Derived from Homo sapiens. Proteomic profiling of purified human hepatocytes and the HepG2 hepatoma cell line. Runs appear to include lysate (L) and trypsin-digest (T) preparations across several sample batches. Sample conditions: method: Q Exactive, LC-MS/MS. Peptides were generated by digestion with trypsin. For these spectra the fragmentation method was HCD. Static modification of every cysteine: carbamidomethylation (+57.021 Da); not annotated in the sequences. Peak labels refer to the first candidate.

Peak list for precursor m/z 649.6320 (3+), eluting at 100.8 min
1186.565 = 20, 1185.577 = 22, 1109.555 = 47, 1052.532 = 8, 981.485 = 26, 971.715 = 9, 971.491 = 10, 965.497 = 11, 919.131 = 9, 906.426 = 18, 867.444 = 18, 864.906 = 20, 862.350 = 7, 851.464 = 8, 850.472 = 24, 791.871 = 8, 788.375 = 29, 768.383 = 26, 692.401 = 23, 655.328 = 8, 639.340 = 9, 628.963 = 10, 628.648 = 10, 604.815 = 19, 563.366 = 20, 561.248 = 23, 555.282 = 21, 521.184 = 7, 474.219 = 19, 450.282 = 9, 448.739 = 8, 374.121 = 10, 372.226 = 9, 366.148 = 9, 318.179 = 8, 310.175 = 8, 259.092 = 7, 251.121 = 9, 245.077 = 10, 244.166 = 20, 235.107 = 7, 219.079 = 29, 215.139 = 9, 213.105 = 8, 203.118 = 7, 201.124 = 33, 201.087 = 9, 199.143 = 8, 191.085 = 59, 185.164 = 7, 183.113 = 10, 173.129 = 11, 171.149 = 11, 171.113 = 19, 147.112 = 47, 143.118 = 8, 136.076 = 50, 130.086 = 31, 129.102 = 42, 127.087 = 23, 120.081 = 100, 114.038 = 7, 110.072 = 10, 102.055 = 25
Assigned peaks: {"120.081": "F immonium", "191.085": "a2", "1109.555": "y10", "147.112": "y1", "129.102": "y1-H2O", "130.086": "y1-NH3", "219.079": "b2", "102.055": "E immonium", "850.472": "y7", "692.401": "y5", "555.282": "y10^2", "563.366": "y4", "864.906": "y15^2", "604.815": "y11^2", "965.497": "y8", "245.077": "internal DE", "374.121": "internal DEE", "201.087": "internal AE", "450.282": "y3", "366.148": "b3", "1052.532": "y9", "521.184": "internal FDEE", "259.092": "internal EE"}
Putative peptide: M[+15.9949]AFDEEVGSDSAELFRK - 99%
Modified residues: oxidation on M1 | Formula: C83H127N21O31S | Mass error: +0.7 ppm | Protein: Myotubularin-related protein 5 (SBF1, O95248) | Position in protein: 994-1010 | Neutral mass: 1945.874 Da | Order not shown by the fragments: M1-A2, D4-E6, S11-A12, F15-R16